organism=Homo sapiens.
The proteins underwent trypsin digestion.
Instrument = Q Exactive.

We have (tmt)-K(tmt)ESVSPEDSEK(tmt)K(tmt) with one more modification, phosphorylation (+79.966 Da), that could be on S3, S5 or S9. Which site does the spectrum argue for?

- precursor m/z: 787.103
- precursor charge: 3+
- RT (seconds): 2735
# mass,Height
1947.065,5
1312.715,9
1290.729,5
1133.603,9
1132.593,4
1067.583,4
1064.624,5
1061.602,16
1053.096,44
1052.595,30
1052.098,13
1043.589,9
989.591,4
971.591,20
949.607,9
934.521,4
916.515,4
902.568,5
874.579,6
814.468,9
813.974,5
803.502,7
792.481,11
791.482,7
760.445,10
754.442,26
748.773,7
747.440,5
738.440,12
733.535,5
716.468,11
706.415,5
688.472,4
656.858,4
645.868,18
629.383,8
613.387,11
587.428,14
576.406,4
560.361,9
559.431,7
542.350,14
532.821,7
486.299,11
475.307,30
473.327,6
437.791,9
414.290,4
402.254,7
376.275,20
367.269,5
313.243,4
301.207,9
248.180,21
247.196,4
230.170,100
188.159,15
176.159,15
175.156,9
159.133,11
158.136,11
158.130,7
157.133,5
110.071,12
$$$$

The modification sits at S5, so the peptide is (tmt)-K(tmt)ESVS(ph)PEDSEK(tmt)K(tmt). Ion evidence (b3(2+) at 402.254, b3 at 803.502 and b4 at 902.568) fits S5, not S3. A modification at S5 accounts for y4(2+) at 475.307, y7(2+) at 645.868 and y4 at 949.607, whereas one at S9 does not.

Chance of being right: 99%
Labelled peaks: intact tag 230.170, y2(2+) 367.269, y1 376.275, b3(2+) 402.254, y4(2+) 475.307, b5-H3PO4(2+) 486.299, y5(2+) 532.821, a1 559.431, b1 587.428, y7(2+) 645.868, b8-H3PO4(2+) 656.858, a2 688.472, b2 716.468, y2 733.535, precursor-H3PO4(3+) 754.442, b3 803.502, a4 874.579, b4 902.568, y4 949.607, b5-H3PO4 971.591, y7 1290.729, b8-H3PO4 1312.715